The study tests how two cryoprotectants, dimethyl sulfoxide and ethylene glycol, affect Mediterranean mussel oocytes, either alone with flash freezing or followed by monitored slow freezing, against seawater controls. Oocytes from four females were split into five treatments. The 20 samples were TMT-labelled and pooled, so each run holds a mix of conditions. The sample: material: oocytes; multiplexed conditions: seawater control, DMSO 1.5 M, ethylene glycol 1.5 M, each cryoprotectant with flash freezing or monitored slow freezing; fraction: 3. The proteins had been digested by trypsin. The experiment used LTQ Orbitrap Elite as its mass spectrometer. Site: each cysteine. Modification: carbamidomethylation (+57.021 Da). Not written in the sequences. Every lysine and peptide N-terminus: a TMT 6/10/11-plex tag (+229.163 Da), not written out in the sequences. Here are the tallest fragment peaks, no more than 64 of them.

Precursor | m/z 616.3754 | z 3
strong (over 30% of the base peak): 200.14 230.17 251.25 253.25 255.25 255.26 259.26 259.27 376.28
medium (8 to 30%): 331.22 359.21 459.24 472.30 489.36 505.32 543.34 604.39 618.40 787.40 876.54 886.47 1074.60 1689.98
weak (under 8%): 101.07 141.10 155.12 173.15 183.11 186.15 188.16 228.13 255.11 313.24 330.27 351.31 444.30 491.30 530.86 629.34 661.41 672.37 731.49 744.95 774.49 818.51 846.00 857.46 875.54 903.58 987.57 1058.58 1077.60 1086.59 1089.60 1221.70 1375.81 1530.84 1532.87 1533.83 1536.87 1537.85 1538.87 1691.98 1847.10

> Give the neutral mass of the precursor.
It is 1846.104 Da, since (m/z − 1.00728) × 3 gives that value.

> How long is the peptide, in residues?
The peptide has 10 residues.

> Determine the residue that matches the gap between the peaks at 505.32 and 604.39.
The spacing of 99.07 matches valine (V), whose residue mass is 99.07.

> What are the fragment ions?
y1 +K: 376.28
y2 +E: 505.32
y3 +V: 604.39
y5^2 +VK: 530.86
y8 +AED: 1375.81
y9^2 +I: 744.95
b1 +E: 359.21
b2 +I: 472.30
b3 +A: 543.34
b4 +E: 672.37
b5 +D: 787.40
b6 +V: 886.47
a1: 331.22
a2: 444.30
prec: 1847.10
cleaved tag: 230.17

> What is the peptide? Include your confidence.
EIAEDVKVEK [99%]

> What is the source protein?
Golgi apparatus protein 1 (MGAL_10B091160, A0A8B6HJY5), residues 353 to 362.

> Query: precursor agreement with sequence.
m/z calculated: 616.3746. Resulting error: +1.3 ppm.

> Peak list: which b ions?
b1, b2, b3, b4, b5 and b6.

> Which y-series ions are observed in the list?
y1, y2, y3, y5, y8 and y9.